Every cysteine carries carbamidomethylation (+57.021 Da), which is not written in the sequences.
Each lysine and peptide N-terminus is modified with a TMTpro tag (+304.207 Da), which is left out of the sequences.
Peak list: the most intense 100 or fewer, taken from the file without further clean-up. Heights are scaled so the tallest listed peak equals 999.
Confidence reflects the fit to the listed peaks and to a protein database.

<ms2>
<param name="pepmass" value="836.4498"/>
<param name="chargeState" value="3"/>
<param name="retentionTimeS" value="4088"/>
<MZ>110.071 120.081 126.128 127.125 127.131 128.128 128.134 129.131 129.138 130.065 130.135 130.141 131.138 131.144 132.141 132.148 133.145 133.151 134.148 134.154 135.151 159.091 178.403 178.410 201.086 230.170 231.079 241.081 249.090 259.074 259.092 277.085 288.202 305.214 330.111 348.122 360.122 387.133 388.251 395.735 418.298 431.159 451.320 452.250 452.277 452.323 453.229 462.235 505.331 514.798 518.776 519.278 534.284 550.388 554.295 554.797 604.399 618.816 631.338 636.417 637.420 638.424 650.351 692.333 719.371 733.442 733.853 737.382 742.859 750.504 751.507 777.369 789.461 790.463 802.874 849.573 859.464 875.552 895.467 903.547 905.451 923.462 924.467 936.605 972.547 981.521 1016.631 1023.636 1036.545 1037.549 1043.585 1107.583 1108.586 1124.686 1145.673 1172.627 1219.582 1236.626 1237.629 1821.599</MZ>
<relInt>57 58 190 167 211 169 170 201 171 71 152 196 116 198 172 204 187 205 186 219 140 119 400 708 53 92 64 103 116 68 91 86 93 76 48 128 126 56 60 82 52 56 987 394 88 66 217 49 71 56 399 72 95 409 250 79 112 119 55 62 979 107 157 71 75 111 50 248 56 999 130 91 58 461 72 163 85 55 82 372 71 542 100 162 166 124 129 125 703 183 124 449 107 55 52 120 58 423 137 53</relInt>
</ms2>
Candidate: M[+15.9949]PTSWLAEM[+15.9949]TSSVISVK
Confidence in the match: 0.99
Other candidates: none
Modified residues: oxidation on M1 and oxidation on M9 | Monoisotopic mass: 2506.3308 Da | Error: -1.3 ppm | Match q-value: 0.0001 | From protein: Coxsackievirus and adenovirus receptor (CXADR, P78310) | Location: 184-200
Peak assignments: y1 451.320, y2 550.388, y3 637.420, y4 750.504, y5 849.573, y6 936.605, y7 1023.636, y8 1124.686, b1 452.250, b3 650.351, b4 737.382, b5 923.462, b6 1036.545, b7 1107.583, b8 1236.626, b4-18 719.371, b5-64 859.464, b5-18 905.451, b6-64 972.547, b7-64 1043.585, b8-64 1172.627, a5 895.467, int(AE) 201.086, int(M[+15.9949]T-18) 231.079, int(M[+15.9949]T) 249.090, int(EM[+15.9949]-18) 259.074, int(EM[+15.9949]) 277.085, int(AEM[+15.9949]-18) 330.111, int(AEM[+15.9949]) 348.122, imm(W) 159.091, whole tag 305.214, reporter 126.128, reporter 127.125, reporter 127.131, reporter 128.128, reporter 128.134, reporter 129.131, reporter 129.138, reporter 130.135, reporter 130.141, reporter 131.138, reporter 131.144, reporter 132.141, reporter 132.148, reporter 133.145, reporter 133.151, reporter 134.148, reporter 134.154, reporter 135.151, y1 13C 452.323, y3 13C 638.424, y4 13C 751.507, b5 13C 924.467, b6 13C 1037.549, b7 13C 1108.586, b8 13C 1237.629

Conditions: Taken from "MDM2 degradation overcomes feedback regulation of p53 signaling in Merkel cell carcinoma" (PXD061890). Origin (species): Homo sapiens. Proteolysis was carried out with trypsin. The peptide ions were fragmented by HCD; the mass spectrometer was Orbitrap Fusion Lumos.